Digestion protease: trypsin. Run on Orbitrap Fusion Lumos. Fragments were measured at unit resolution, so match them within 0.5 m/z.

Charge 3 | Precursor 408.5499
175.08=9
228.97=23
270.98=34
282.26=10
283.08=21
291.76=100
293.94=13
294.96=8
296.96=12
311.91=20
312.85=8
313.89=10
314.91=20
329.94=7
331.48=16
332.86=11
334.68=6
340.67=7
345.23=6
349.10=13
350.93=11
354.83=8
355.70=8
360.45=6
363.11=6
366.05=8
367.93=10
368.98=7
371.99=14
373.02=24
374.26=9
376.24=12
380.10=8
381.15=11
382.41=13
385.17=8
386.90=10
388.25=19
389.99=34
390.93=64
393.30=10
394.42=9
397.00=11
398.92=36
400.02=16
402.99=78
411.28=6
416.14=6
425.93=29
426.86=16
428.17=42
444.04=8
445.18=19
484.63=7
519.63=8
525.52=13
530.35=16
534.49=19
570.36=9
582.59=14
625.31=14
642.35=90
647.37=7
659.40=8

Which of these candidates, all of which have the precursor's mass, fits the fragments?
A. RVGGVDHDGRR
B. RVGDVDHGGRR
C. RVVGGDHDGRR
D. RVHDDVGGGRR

Candidate B, RVGDVDHGGRR. b and y ions with a match: 8 for A, 15 for B, 7 for C and 11 for D.

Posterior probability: 0.99
Interpreted peaks:
175.08,y1
291.76,y5^2
349.10,y6^2
388.25,y3
389.99,b7^2 or y7-18^2
398.92,y7^2
402.99,precursor-18^3
411.28,b4-17
428.17,b4
445.18,y4
484.63,y9^2
525.52,b10^2 or y10-18^2
534.49,y10^2
642.35,b6